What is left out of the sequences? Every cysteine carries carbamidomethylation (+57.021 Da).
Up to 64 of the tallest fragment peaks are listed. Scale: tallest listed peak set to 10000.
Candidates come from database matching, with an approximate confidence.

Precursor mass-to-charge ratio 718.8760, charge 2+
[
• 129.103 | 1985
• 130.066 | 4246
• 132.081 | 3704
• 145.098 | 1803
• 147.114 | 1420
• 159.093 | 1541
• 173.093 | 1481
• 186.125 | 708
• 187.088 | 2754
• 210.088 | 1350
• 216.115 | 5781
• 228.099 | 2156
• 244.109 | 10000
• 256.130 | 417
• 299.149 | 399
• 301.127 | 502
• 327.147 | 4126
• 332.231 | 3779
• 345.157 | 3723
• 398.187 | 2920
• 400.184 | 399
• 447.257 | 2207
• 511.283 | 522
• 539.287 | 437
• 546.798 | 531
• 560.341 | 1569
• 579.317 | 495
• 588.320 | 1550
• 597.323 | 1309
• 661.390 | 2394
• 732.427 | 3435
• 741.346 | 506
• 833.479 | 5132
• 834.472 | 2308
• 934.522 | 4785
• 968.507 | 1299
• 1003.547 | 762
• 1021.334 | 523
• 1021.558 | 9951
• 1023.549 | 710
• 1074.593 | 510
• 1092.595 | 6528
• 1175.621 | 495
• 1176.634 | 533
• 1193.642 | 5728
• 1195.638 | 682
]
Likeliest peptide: GWTASTTATIDGKK, probability 0.99
Modified residues: none
Molecular formula: C62H101N17O22
Theoretical neutral mass: 1435.7307 Da
Matched intensity: 79%
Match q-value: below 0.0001
Precursor neutral mass: 1435.737 Da
Order not shown by the fragments: G1-W2, G12-K13
Marked peaks: 129.103 [y(1)-H2O+] | 145.098 [int. TA-CO] | 147.114 [y(1)+] | 159.093 [imm. W] | 173.093 [int. TA] | 186.125 [int. GK] | 216.115 [a(2)+] | 244.109 [b(2)+] | 327.147 [b(3)-H2O+] | 332.231 [y(3)+] | 345.157 [b(3)+] | 398.187 [b(4)-H2O+] | 447.257 [y(4)+] | 511.283 [y(10)++] | 546.798 [y(11)++] | 560.341 [y(5)+] | 588.320 [y(12)-H2O++] | 597.323 [y(12)++] | 661.390 [y(6)+] | 732.427 [y(7)+] | 833.479 [y(8)+] | 934.522 [y(9)+] | 1003.547 [y(10)-H2O+] | 1021.558 [y(10)+] | 1074.593 [y(11)-H2O+] | 1092.595 [y(11)+] | 1175.621 [y(12)-H2O+] | 1176.634 [y(12)-H2O+ iso1] | 1193.642 [y(12)+]

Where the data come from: The sample originates from Arabidopsis thaliana. Soluble protein extracts from 6-day-old seedlings grown on plates with or without the plastid translation inhibitor lincomycin were analysed by DDA proteomics to find chloroplast transit peptide fragments. Wild type and gun1 mutants were compared; the runs here are wild type (Col-0) only. Experimental condition: strain: Col-0; genotype: wild type; material: seedlings (cotyledons); treatment: none (no lincomycin); time: 6 days after sowing; extract: soluble protein fraction. Digest: trypsin. Which instrument? Q Exactive.